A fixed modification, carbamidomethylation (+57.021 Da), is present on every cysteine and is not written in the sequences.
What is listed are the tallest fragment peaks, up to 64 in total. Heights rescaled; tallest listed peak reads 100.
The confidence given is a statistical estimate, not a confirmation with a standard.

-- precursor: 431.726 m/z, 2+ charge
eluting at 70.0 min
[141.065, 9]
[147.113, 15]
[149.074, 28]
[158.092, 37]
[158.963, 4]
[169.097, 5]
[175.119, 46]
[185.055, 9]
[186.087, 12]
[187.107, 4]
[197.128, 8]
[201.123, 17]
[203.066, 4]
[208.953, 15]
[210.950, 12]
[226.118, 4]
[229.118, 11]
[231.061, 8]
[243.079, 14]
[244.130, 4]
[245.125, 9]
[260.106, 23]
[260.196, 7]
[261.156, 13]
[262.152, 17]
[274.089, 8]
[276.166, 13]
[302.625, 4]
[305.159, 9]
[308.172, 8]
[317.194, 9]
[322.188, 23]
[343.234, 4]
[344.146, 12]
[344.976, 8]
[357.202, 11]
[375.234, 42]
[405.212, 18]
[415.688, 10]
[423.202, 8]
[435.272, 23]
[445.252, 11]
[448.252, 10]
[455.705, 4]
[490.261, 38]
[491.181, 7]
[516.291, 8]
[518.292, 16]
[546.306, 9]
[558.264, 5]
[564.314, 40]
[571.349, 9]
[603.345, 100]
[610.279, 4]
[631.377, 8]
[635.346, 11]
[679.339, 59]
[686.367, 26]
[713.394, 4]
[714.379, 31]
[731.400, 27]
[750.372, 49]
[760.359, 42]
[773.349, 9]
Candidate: MQLDISR - near certain
Modified residues: none
Formula: C35H63N11O12S
Bond coverage: 6 of 6
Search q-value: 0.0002
Protein match: histidine kinase (B9G79_12150, A0A1Z3NDJ8)
Taxon: Bdellovibrio bacteriovorus
Neutral mass: 861.437 Da
Fragment matches:
[141.065, 9] (unassigned)
[147.113, 15] (unassigned)
[149.074, 28] (unassigned)
[158.092, 37] (y1-NH3+)
[158.963, 4] (unassigned)
[169.097, 5] (unassigned)
[175.119, 46] (y1+)
[185.055, 9] (unassigned)
[186.087, 12] (unassigned)
[187.107, 4] (unassigned)
[197.128, 8] (unassigned)
[201.123, 17] (unassigned)
[203.066, 4] (unassigned)
[208.953, 15] (unassigned)
[210.950, 12] (unassigned)
[226.118, 4] (unassigned)
[229.118, 11] (unassigned)
[231.061, 8] (unassigned)
[243.079, 14] (b2-NH3+)
[244.130, 4] (unassigned)
[245.125, 9] (y2-NH3+)
[260.106, 23] (b2+)
[260.196, 7] (unassigned)
[261.156, 13] (unassigned)
[262.152, 17] (y2+)
[274.089, 8] (unassigned)
[276.166, 13] (unassigned)
[302.625, 4] (unassigned)
[305.159, 9] (unassigned)
[308.172, 8] (unassigned)
[317.194, 9] (unassigned)
[322.188, 23] (unassigned)
[343.234, 4] (unassigned)
[344.146, 12] (unassigned)
[344.976, 8] (unassigned)
[357.202, 11] (y6-H2O++)
[375.234, 42] (y3+)
[405.212, 18] (unassigned)
[415.688, 10] (unassigned)
[423.202, 8] (unassigned)
[435.272, 23] (unassigned)
[445.252, 11] (unassigned)
[448.252, 10] (unassigned)
[455.705, 4] (unassigned)
[490.261, 38] (y4+)
[491.181, 7] (unassigned)
[516.291, 8] (unassigned)
[518.292, 16] (unassigned)
[546.306, 9] (unassigned)
[558.264, 5] (unassigned)
[564.314, 40] (unassigned)
[571.349, 9] (unassigned)
[603.345, 100] (y5+)
[610.279, 4] (unassigned)
[631.377, 8] (unassigned)
[635.346, 11] (unassigned)
[679.339, 59] (unassigned)
[686.367, 26] (unassigned)
[713.394, 4] (y6-H2O+)
[714.379, 31] (y6-NH3+)
[731.400, 27] (y6+)
[750.372, 49] (unassigned)
[760.359, 42] (unassigned)
[773.349, 9] (unassigned)
Probably co-isolated: NADELFR (2+, m/z 432.71): b2+ at 186.087, y2+ at 322.188, y3+ at 435.272, y4+ at 564.314, y5+ at 679.339, y6+ at 750.372

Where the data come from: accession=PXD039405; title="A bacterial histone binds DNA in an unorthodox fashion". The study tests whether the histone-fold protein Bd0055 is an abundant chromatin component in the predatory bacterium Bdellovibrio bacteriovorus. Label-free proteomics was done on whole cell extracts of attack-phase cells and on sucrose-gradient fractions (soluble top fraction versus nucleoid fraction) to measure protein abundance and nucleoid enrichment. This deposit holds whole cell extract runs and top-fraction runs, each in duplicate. Conditions of this sample: organism: Bdellovibrio bacteriovorus; material: cells; extract: whole cell extract; method: Q Exactive, HCD, 120 min gradient. The digestion used trypsin. Fragmentation technique: HCD.